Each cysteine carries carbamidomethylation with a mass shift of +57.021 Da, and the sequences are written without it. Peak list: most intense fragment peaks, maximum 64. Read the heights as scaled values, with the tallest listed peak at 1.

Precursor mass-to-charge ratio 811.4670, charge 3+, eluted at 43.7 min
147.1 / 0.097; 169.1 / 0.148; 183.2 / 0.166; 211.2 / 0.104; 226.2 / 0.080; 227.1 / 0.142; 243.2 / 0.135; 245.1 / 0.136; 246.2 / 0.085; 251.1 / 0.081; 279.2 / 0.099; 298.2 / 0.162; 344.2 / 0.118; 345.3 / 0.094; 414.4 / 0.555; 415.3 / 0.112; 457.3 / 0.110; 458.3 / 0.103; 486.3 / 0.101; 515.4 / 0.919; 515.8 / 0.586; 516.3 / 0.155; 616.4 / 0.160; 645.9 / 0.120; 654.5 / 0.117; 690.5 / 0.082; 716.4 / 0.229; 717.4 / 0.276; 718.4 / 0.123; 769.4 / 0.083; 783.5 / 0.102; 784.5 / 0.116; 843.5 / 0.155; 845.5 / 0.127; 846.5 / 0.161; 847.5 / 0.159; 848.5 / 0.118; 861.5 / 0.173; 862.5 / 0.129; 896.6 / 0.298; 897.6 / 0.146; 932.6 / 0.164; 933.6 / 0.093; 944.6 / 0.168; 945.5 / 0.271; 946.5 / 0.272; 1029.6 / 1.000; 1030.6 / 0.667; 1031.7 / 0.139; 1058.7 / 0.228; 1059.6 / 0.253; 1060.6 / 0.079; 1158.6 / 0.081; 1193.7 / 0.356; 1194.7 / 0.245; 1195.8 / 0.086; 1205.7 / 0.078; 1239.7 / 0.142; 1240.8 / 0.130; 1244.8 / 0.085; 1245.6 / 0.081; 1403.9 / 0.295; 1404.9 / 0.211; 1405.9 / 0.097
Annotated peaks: y1 at 147.1; y2 at 246.2; y4 at 414.4; y6 at 690.5; y8 at 861.5; y9 at 932.6; y10 at 1029.6; y10++ at 515.4; y12 at 1239.7; y18++ at 946.5; b6 at 654.5; b7 at 783.5; b8 at 896.6; b11 at 1193.7; b12++ at 645.9; b13 at 1403.9; b20++ at 1058.7; y8-H2O at 843.5; b18-H2O++ at 944.6; y4 13C at 415.3; b8 13C at 897.6; y9 13C at 933.6; y10 13C at 1030.6; b11 13C at 1194.7; y12 13C at 1240.8; b13 13C at 1404.9
Proposed peptide: LKELGIELPEAPIPAGNYIPAVK
Est. probability: 98%
Other possibilities: none
Modifications: none
Theoretical neutral mass: 2431.3726 Da
Precursor error: +2.7 ppm
Share of listed intensity explained: 56%
Cleavages seen: 14 of 22
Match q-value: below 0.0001
Source protein: Endoribonuclease L-PSP (Nmar_1092, A9A4L0)
Position in protein: 6-28
Taxon: Nitrosopumilus maritimus

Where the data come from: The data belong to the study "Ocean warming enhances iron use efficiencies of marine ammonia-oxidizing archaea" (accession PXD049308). Sample organism: Nitrosopumilus maritimus SCM1. Recorded for this sample: strain: SCM1; material: whole cells; medium: trace metal clean medium with 1 mM ammonia. Digested with trypsin. Instrument = Orbitrap Fusion. The fragment scans are low resolution (about ±0.5 m/z).